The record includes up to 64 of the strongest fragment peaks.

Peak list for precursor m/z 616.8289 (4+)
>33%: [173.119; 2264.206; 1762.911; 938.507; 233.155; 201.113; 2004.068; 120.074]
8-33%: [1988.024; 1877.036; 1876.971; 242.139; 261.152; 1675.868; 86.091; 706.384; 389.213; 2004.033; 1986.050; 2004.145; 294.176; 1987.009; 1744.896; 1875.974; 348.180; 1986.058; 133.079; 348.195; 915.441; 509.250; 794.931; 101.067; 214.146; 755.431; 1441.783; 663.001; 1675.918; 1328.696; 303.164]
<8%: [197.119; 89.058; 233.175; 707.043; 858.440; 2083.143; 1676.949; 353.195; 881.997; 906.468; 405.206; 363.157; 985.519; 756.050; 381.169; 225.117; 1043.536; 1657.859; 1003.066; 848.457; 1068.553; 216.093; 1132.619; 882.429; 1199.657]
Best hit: SLFLQLSSFLERKGYSVSQFK
Confidence: high, 99%
Next best: -
Modified residues: none
Chemical formula: C115H178N28O32
Monoisotopic mass: 2463.3162 Da
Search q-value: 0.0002
Peak assignments:
* 294.18 = y2
* 348.20 = b3
* 405.21 = y3-NH3
* 706.38 = y18+++
* 794.93 = y13++
* 858.44 = y7
* 915.44 = y8
* 938.51 = y16++
* 1043.54 = y9
* 1132.62 = y19++
* 1199.66 = y10
* 1328.70 = y11
* 1441.78 = y12
* 1657.86 = y14-H2O
* 1675.87 = y14
* 1744.90 = y15-H2O
* 1762.91 = y15
* 1875.97 = y16
* 1986.05 = y17-H2O
* 1987.01 = y17-NH3
* 2004.07 = y17
* 2264.21 = y19

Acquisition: Conditions of this sample: organism: Helicobacter pylori. Digest: trypsin.